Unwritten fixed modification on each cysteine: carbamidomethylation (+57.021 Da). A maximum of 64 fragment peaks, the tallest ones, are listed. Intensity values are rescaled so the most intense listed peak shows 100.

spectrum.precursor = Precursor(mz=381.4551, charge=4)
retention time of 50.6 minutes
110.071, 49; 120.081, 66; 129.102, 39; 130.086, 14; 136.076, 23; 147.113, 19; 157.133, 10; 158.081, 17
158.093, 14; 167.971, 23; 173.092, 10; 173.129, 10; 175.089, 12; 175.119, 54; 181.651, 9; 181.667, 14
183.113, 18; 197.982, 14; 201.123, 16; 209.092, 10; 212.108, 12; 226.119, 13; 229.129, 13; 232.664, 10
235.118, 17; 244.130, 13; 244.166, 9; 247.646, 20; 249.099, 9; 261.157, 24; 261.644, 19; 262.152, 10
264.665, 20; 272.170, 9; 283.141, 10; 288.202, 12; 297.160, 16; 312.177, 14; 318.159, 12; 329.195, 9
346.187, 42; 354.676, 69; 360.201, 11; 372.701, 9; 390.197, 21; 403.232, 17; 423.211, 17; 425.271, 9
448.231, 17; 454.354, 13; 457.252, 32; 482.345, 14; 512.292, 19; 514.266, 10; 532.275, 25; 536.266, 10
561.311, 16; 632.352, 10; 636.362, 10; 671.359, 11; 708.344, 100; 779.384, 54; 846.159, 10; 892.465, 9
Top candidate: RHEVADAIVEAANK
Est. probability: 0.99
Mods: none | Formula: C64H107N21O22 | Calculated monoisotopic mass: 1521.7900 Da | Share of listed intensity explained: 42% | Bonds covered: 10 of 13 | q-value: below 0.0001 | Protein's organism: Mycobacterium tuberculosis | Neutral mass: 1521.791 Da
Peak identities: 147.113: y1, 261.157: y2, 403.232: y4, 532.275: y5, 423.211: b3, 212.108: b3²⁺, 261.644: b4²⁺, 297.160: b5²⁺, 708.344: b6, 354.676: b6²⁺, 779.384: b7, 390.197: b7²⁺, 892.465: b8, 129.102: y1-H2O, 130.086: y1-NH3, 244.130: y2-NH3, 514.266: y5-H2O, 110.071: imm H

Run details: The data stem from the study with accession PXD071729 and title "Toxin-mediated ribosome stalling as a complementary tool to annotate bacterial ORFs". Organism: Mycobacterium tuberculosis H37Rv. The peptides result from digestion with trypsin. The instrument was Orbitrap Eclipse.